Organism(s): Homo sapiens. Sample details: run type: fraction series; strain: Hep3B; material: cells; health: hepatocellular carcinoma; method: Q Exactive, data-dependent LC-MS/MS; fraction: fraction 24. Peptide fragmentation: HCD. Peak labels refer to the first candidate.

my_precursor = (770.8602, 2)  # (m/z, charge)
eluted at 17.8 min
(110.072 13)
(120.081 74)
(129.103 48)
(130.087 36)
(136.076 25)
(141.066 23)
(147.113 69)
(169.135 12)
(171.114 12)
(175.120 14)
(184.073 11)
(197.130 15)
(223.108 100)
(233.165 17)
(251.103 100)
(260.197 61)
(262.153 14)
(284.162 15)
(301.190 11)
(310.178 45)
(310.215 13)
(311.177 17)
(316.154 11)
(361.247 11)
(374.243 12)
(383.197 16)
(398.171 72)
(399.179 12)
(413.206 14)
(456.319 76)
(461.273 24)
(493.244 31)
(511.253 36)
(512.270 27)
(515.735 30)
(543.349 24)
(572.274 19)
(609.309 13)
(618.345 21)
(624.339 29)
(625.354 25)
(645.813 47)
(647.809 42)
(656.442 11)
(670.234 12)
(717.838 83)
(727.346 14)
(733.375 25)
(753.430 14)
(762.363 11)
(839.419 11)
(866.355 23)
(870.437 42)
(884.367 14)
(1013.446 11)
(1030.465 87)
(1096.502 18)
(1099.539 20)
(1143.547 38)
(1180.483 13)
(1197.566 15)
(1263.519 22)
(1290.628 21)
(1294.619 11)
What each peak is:
147.113	y1 +K
260.197	y2 +I
361.247	y3 +T
618.345	y5 +QE
733.375	y6 +D
870.437	y7 +H
1030.465	y8 +C(+57.02)
515.735	y8++
1143.547	y9 +I
572.274	y9++
1290.628	y10 +F
645.813	y10++
727.346	y11++ +Y
251.103	b2 +SY
398.171	b3 +F
511.253	b4 +I
1180.483	b9
129.103	y1-H2O
130.087	y1-NH3
1013.446	y8-NH3
493.244	b4-H2O
1263.519	b10-H2O
223.108	a2
110.072	immonium H
120.081	immonium F
136.076	immonium Y
Suggested sequence: SYFIC(+57.02)HDQETIK (prob. 0.99)
Elemental formula: C68H101N17O22S; Calculated mass: 1539.7028 Da; Precursor error: +2.0 ppm; Intensity explained: 57%; Protein: Phosphopentomutase (PGM2, Q96G03); Neutral mass: 1539.706 Da; Order not shown by the fragments: Q8-E9